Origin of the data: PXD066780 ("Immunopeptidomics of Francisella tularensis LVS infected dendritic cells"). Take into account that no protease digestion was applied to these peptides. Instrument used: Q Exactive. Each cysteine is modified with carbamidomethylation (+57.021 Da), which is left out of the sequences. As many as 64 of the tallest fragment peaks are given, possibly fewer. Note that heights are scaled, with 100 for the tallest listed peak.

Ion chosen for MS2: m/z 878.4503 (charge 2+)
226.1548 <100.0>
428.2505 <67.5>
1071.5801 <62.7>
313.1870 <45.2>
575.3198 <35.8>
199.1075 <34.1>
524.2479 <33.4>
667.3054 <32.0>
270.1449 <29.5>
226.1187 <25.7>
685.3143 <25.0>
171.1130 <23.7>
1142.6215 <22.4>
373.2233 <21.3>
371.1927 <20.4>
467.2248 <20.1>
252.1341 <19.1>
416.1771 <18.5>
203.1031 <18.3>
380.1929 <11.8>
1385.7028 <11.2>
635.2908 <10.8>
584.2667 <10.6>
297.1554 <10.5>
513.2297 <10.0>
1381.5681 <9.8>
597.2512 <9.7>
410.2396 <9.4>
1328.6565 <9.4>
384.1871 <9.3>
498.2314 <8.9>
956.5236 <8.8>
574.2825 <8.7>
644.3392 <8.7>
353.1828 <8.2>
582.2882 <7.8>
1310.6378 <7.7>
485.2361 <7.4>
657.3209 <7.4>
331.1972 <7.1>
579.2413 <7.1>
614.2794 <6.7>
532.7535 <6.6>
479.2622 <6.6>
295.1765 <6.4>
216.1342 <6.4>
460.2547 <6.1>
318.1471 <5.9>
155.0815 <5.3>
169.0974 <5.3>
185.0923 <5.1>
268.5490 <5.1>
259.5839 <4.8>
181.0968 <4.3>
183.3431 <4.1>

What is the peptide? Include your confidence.
#1 TPATNEAPQATVFPKSP | confident

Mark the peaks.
[(169.0974, "int(PA)"), (171.1130, "a2"), (181.0968, "b2-H2O"), (185.0923, "y2-H2O"), (199.1075, "b2"), (203.1031, "y2"), (216.1342, "int(KS)"), (226.1187, "int(PQ)"), (226.1548, "int(PK)"), (252.1341, "b3-H2O"), (270.1449, "b3"), (297.1554, "int(APQ)"), (313.1870, "y3-H2O"), (331.1972, "y3"), (353.1828, "b4-H2O"), (371.1927, "b4"), (373.2233, "int(FPK)"), (384.1871, "int(PATN)"), (410.2396, "y4-H2O"), (416.1771, "int(ATNE)"), (428.2505, "y4"), (460.2547, "int(FPKS)"), (467.2248, "b5-H2O"), (485.2361, "b5"), (513.2297, "int(PATNE)"), (575.3198, "y5"), (584.2667, "int(PATNEA)"), (597.2512, "b6-NH3"), (614.2794, "b6"), (644.3392, "int(PQATVF)"), (657.3209, "a7"), (667.3054, "b7-H2O"), (685.3143, "b7"), (956.5236, "y9-H2O"), (1071.5801, "y10"), (1142.6215, "y11"), (1310.6378, "b13-H2O"), (1328.6565, "b13"), (1385.7028, "y13")]

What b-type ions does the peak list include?
b2, b3, b4, b5, b6, b7 and b13.

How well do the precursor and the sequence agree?
The deviation from the calculated m/z of 878.4492 is +1.2 ppm.

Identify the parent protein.
H-2 class II histocompatibility antigen, A-B alpha chain (H2-Aa, P14434, Mus musculus), residues 107 to 123.

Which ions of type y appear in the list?
y2, y3, y4, y5, y10, y11 and y13.